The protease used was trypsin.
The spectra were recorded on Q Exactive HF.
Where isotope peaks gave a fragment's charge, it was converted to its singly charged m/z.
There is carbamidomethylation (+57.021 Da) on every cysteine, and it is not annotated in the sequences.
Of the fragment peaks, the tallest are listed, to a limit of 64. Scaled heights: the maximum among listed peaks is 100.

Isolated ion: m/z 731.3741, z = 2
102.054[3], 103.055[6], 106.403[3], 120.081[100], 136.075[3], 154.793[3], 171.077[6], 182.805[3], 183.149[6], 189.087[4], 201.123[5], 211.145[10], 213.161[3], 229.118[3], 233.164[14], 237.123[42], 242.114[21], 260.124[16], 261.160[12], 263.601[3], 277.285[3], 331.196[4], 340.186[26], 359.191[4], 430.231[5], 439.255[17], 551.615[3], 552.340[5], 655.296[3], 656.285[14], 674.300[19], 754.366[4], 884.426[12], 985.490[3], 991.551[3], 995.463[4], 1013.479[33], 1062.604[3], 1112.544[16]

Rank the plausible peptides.
#1 TSAVADEPIEVLFA: 99%

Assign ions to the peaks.
237.123 (y2), 189.087 (b2), 260.124 (b3), 359.191 (b4), 430.231 (b5), 674.300 (b7), 884.426 (b9), 1013.479 (b10), 1112.544 (b11), 171.077 (b2-H2O), 242.114 (b3-H2O), 656.285 (b7-H2O), 995.463 (b10-H2O), 331.196 (a4), 985.490 (a10), 183.149 (internal-PI-CO), 201.123 (internal-EV-CO), 211.145 (internal-PI), 213.161 (internal-VL), 229.118 (internal-EV), 233.164 (internal-LF-CO), 261.160 (internal-LF), 340.186 (internal-EPI), 439.255 (internal-PIEV), 552.340 (internal-PIEVL), 102.054 (imm. E), 120.081 (imm. F)